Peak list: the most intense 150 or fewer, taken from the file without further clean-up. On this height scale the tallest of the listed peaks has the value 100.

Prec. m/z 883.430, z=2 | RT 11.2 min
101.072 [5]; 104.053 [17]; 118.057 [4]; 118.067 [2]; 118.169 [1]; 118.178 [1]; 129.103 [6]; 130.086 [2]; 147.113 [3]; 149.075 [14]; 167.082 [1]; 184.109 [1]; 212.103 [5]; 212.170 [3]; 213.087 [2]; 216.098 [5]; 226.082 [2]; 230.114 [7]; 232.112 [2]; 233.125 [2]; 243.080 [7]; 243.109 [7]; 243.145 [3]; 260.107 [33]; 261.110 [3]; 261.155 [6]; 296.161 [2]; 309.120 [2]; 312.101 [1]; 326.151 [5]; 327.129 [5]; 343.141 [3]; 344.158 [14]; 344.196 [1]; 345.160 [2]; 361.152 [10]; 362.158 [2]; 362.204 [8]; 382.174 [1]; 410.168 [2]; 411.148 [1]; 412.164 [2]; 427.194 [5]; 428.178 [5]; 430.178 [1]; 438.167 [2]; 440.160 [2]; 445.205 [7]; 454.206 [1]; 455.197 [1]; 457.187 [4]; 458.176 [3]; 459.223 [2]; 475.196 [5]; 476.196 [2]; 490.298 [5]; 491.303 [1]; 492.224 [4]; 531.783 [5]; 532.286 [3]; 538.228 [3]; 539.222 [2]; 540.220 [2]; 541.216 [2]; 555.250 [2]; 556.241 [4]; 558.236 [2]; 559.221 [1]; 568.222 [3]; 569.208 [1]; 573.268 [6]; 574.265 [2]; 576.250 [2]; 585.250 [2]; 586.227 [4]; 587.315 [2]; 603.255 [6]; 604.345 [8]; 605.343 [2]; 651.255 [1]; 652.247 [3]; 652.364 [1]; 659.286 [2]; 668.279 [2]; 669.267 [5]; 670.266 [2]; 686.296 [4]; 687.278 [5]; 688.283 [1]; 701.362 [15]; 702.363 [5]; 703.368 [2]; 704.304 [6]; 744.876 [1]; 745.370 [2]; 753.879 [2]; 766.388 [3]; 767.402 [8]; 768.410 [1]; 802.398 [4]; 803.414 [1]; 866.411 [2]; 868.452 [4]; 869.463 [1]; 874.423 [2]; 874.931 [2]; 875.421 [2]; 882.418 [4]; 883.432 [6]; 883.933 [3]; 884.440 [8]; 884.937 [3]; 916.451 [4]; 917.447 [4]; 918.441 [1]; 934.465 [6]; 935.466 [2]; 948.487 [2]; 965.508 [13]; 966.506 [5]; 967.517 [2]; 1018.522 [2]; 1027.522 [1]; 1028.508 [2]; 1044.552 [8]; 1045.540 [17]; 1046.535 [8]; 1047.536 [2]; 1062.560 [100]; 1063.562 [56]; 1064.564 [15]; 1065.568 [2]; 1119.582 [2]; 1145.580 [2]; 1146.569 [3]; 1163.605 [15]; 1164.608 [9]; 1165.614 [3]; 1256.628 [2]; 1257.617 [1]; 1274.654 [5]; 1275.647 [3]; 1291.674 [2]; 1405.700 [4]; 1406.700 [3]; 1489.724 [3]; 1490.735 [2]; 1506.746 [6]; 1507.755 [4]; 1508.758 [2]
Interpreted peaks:
* 147.113 = y1 +K
* 261.155 = y2 +N
* 362.204 = y3 +T
* 490.298 = y4 +K
* 604.345 = y5 +N
* 767.402 = y6 +Y
* 868.452 = y7 +T
* 965.508 = y8 +P
* 1062.560 = y9 +P
* 531.783 = y9 2+
* 1163.605 = y10 +T
* 1291.674 = y11 +Q
* 1405.700 = y12 +N
* 1506.746 = y13 +T
* 753.879 = y13 2+
* 260.107 = b2 +MQ
* 361.152 = b3 +T
* 475.196 = b4 +N
* 603.255 = b5 +Q
* 704.304 = b6 +T
* 129.103 = y1-H2O
* 130.086 = y1-NH3
* 243.145 = y2-H2O
* 344.196 = y3-H2O
* 587.315 = y5-NH3
* 948.487 = y8-NH3
* 1044.552 = y9-H2O
* 1045.540 = y9-NH3
* 1146.569 = y10-NH3
* 1489.724 = y13-NH3
* 744.876 = y13-H2O 2+
* 745.370 = y13-NH3 2+
* 243.080 = b2-NH3
* 343.141 = b3-H2O
* 457.187 = b4-H2O
* 458.176 = b4-NH3
* 585.250 = b5-H2O
* 586.227 = b5-NH3
* 686.296 = b6-H2O
* 687.278 = b6-NH3
* 232.112 = a2
* 874.423 = prec-H2O 2+
* 883.432 = prec 2+
* 212.103 = int. QT-H2O
* 216.098 = int. TN
* 230.114 = int. QT
* 243.109 = int. NQ
* 296.161 = int. TPP
* 344.158 = int. QTN
* 445.205 = int. TNQT
* 459.223 = int. PPTY
* 573.268 = int. PPTYN
* 701.362 = int. PPTYNK
* 101.072 = imm. Q
* 104.053 = imm. M
* 261.110 = b2 iso1
* 345.160 = int. QTN iso1
* 362.158 = b3 iso1
* 476.196 = b4 iso1
* 491.303 = y4 iso1
* 532.286 = y9 2+ iso1
* 688.283 = b6-NH3 iso1
* 702.363 = int. PPTYNK iso1
* 703.368 = int. PPTYNK iso2
* 768.410 = y6 iso1
* 869.463 = y7 iso1
* 874.931 = prec-H2O 2+ iso1
* 883.933 = prec 2+ iso1
* 966.506 = y8 iso1
* 967.517 = y8 iso2
* 1046.535 = y9-NH3 iso1
* 1047.536 = y9-NH3 iso2
* 1063.562 = y9 iso1
* 1064.564 = y9 iso2
* 1065.568 = y9 iso3
* 1164.608 = y10 iso1
* 1165.614 = y10 iso2
* 1406.700 = y12 iso1
* 1490.735 = y13-NH3 iso1
* 1507.755 = y13 iso1
* 1508.758 = y13 iso2
Leading candidate: MQTNQTPPTYNKTNK - 0.99
Modified residues: none | Bond coverage: 13 of 14 | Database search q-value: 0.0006

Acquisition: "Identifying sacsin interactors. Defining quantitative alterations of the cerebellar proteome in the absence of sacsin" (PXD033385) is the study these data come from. Species listed for the study: Homo sapiens and Mus musculus. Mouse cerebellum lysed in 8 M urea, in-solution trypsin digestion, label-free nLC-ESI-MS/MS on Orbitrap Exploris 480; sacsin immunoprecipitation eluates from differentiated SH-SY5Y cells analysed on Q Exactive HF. Recorded for this sample: strain: SH-SY5Y; material: SH-SY5Y cells differentiated into neurons; genotype: SACS knockout; treatment: anti-sacsin immunoprecipitation; extract: sacsin immunoprecipitation eluate; method: Q Exactive HF. Peptides were generated by digestion with trypsin. Ion dissociation was performed by HCD.